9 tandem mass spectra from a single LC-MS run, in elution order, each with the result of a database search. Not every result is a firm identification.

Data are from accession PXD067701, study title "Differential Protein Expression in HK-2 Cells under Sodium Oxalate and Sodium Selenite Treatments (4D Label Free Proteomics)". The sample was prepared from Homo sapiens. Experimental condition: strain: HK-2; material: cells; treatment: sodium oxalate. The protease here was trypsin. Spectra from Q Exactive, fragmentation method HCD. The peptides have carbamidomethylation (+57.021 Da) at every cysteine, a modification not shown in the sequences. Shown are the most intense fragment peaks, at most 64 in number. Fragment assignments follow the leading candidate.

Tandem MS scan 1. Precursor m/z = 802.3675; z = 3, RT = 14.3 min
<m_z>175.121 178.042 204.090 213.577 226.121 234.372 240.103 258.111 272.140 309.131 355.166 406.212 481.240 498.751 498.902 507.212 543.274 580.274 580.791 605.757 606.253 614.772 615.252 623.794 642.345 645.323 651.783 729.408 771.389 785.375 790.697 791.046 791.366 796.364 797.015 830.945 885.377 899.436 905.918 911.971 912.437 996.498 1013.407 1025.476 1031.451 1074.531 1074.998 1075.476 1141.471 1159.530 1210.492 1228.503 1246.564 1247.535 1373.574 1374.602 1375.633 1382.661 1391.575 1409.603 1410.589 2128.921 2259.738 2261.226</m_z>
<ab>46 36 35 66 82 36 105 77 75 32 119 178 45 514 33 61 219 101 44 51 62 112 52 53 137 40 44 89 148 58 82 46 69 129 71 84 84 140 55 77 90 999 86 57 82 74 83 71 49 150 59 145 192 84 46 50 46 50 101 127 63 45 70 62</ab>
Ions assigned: 175.121 -> y1, 226.121 -> int PQ, 240.103 -> b2-18, 258.111 -> b2, 272.140 -> y5^2+, 309.131 -> int HGN, 355.166 -> int PQE, 406.212 -> y4, 498.751 -> y9^2+, 507.212 -> b9-18^2+, 543.274 -> y5, 580.274 -> y10^2+, 615.252 -> b11-17^2+, 623.794 -> y11^2+, 642.345 -> y6, 771.389 -> y7, 796.364 -> parent-18^3+, 899.436 -> y8, 905.918 -> y16^2+, 996.498 -> y9, 1013.407 -> b9-18, 1141.471 -> b10-18, 1159.530 -> y10, 1228.503 -> b11-18, 1246.564 -> y11, 1391.575 -> b12-18, 1409.603 -> b12
Top hit: EQSSYHGNQQSYPQEVHGSSR
Conf.: almost certain, 99%
Other candidates: none
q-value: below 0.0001

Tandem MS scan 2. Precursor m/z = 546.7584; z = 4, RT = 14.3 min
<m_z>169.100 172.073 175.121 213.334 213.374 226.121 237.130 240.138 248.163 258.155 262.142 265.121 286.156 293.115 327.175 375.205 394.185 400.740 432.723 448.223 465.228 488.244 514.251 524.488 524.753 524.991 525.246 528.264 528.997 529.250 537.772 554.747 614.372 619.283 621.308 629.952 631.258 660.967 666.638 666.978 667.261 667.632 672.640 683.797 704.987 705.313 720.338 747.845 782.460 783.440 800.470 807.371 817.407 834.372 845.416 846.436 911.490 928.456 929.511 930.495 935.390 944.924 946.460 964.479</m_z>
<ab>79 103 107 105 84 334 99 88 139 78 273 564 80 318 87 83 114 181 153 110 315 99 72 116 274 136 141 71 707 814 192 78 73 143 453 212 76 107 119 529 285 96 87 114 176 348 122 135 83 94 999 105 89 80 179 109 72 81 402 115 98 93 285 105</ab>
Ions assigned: 169.100 -> b2, 375.205 -> y7^2+, 394.185 -> y3, 432.723 -> y8^2+, 465.228 -> b8-18^2+, 488.244 -> y9-18^2+, 528.997 -> y18^4+, 529.250 -> y18^4+ M+1, 554.747 -> y10^2+, 619.283 -> y11^2+, 621.308 -> y6, 629.952 -> y16^3+, 672.640 -> y17^3+, 683.797 -> y12^2+, 704.987 -> y18^3+, 747.845 -> y13^2+, 846.436 -> y8-18
Top hit: APQTYEKEEDEDKGVACSK
Conf.: almost certain, 99%
Other candidates: none
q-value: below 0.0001

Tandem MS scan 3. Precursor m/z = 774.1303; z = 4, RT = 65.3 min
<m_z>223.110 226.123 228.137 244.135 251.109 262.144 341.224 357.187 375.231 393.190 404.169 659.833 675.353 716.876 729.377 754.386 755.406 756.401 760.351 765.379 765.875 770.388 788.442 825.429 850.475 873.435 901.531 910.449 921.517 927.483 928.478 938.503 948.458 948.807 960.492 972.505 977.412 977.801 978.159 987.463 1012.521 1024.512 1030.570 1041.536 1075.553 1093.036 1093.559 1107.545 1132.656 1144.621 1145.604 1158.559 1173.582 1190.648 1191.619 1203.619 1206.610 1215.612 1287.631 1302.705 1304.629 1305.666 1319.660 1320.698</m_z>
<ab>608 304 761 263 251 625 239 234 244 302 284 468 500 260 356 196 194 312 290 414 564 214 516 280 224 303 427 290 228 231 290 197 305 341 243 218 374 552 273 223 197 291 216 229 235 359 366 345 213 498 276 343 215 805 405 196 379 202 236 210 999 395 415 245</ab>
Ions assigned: 223.110 -> a2, 244.135 -> y2-18, 251.109 -> b2, 262.144 -> y2, 393.190 -> y3, 754.386 -> y6, 760.351 -> b7-18, 825.429 -> y7, 910.449 -> y23^3+, 938.503 -> y8, 948.458 -> y24^3+, 1024.512 -> y17^2+, 1075.553 -> y9, 1093.036 -> y18^2+, 1158.559 -> y19^2+, 1203.619 -> y10, 1206.610 -> y20-17^2+, 1302.705 -> y11
Top hit: YSNSNVIMHETSQYHVQHLATFIMDK
Conf.: highly likely, 90%
Other candidates: none
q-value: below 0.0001

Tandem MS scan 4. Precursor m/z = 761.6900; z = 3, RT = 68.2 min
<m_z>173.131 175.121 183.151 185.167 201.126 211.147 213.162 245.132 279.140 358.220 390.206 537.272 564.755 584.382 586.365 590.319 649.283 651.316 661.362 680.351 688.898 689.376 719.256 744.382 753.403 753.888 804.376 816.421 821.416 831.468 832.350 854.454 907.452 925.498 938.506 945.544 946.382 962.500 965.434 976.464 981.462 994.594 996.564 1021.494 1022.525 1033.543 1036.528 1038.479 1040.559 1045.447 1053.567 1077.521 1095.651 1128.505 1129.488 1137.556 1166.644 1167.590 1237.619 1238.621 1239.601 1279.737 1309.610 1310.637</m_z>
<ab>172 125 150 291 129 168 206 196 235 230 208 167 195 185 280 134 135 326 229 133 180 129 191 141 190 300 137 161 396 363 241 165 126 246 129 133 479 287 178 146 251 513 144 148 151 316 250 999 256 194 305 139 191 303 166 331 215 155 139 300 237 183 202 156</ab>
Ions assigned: 390.206 -> y3, 537.272 -> y4, 651.316 -> y5, 719.256 -> b6, 821.416 -> y7, 832.350 -> b7, 946.382 -> b8, 981.462 -> y8, 1038.479 -> y9, 1045.447 -> b9, 1128.505 -> b10-18, 1129.488 -> b10-17, 1137.556 -> y10
Top hit: VPDSCCINVTVGCGINFNEK
Conf.: highly likely, 90%
Other candidates: none
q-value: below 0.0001

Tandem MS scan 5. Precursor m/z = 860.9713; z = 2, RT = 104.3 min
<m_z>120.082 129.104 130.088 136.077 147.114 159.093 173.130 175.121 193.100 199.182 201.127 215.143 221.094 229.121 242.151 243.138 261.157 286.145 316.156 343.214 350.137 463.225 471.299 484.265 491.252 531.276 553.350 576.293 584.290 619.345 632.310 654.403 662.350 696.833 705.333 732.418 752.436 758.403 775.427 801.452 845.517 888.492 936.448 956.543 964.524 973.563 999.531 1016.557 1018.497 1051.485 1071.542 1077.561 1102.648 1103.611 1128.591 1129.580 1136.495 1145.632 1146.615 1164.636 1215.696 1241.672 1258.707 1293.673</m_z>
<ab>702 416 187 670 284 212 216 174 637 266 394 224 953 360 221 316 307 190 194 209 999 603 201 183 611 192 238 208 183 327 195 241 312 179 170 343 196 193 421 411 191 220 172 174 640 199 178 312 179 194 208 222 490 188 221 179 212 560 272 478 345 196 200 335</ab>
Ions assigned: 120.082 -> immonium F, 129.104 -> y1-18, 130.088 -> y1-17, 147.114 -> y1, 576.293 -> y5, 705.333 -> y6, 999.531 -> b9-17, 1128.591 -> b10-17, 1129.580 -> y10-17, 1145.632 -> b10, 1146.615 -> y10, 1241.672 -> b11-17, 1258.707 -> b11, 1293.673 -> y11
Top hit: KGEIFELKAELNSDK
Conf.: highly likely, 90%
Other candidates: none
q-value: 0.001

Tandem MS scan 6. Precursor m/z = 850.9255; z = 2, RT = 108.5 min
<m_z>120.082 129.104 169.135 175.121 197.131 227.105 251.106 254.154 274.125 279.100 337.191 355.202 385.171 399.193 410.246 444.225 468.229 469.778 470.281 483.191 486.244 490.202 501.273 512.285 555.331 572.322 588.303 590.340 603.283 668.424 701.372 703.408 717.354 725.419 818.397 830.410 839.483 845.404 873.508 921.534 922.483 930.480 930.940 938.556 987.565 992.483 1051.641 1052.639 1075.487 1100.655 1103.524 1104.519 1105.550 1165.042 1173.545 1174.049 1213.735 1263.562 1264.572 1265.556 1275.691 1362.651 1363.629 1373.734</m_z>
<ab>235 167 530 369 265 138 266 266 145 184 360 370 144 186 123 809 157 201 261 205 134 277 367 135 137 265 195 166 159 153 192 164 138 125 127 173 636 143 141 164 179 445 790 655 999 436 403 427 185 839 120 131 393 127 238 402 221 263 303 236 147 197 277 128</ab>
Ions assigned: 120.082 -> immonium F, 129.104 -> y1-18, 251.106 -> a2, 279.100 -> b2, 483.191 -> b4, 501.273 -> y4, 588.303 -> y5, 717.354 -> y6, 845.404 -> y7, 992.483 -> y8, 1105.550 -> y9, 1275.691 -> y11
Top hit: DYFGLLFQESPEQK
Conf.: highly likely, 90%
Other candidates: none
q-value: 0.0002

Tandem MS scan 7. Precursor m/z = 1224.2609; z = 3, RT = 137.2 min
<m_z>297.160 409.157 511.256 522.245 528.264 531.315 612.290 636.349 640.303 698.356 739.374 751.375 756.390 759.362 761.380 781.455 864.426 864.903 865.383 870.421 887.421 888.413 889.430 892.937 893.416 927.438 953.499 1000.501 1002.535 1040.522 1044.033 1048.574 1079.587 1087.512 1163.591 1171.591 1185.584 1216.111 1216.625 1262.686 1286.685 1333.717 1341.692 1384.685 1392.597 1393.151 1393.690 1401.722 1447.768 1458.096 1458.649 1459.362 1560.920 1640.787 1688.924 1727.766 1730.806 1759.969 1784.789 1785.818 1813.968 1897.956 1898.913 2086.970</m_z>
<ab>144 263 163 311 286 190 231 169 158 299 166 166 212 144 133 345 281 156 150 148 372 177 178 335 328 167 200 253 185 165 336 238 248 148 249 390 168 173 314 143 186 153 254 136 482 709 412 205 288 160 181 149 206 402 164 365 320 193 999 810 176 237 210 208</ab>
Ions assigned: 511.256 -> b6-17, 640.303 -> b7-17, 739.374 -> b8-17, 756.390 -> b8, 781.455 -> y6, 887.421 -> b9, 953.499 -> y8, 1171.591 -> y10, 1341.692 -> y12, 1727.766 -> y15, 1784.789 -> y16
Top hit: IAGTNAEVMPAQWEFQIGPCEGISMGDHLWVAR
Conf.: highly likely, 90%
Other candidates: none
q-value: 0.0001

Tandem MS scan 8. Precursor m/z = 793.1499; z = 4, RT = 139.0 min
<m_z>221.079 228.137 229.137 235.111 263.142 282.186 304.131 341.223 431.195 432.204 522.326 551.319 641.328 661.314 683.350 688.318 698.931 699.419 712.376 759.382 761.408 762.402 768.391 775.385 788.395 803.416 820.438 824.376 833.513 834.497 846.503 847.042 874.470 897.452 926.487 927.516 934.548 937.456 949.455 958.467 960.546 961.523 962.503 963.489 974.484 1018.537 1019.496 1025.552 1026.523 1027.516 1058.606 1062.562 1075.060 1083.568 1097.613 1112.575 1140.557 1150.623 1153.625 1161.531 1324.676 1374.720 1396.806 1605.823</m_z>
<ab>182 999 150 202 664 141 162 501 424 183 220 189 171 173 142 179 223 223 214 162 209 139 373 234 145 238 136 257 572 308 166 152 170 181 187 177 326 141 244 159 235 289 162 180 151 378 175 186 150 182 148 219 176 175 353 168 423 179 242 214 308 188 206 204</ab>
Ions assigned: 788.395 -> y21^3+, 934.548 -> y8, 1097.613 -> y9, 1374.720 -> y11
Top hit: SQAFLEMASEEAAVTMVNYYTPITPHLR
Conf.: about even, 60%
Other candidates: none

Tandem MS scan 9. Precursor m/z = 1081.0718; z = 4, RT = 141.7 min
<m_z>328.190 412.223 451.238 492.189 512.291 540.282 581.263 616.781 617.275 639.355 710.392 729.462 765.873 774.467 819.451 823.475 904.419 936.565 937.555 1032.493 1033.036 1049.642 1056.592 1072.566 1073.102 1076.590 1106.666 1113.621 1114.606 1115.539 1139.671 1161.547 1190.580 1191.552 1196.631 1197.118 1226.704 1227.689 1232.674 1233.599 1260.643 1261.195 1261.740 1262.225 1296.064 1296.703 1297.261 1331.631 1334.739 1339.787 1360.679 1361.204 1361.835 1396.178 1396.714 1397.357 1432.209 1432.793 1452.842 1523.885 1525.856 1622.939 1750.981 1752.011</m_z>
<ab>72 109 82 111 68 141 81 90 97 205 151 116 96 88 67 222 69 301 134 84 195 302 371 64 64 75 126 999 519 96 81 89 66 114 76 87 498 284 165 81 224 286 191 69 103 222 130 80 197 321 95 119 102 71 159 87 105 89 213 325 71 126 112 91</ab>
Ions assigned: 328.190 -> b3, 729.462 -> y7, 904.419 -> b8, 1331.631 -> b12, 1334.739 -> y12
Top hit: VEVECSSLQEAVQAAEAGADLVLLDNFKPEELHPTATVLK
Conf.: about even, 60%
Other candidates: none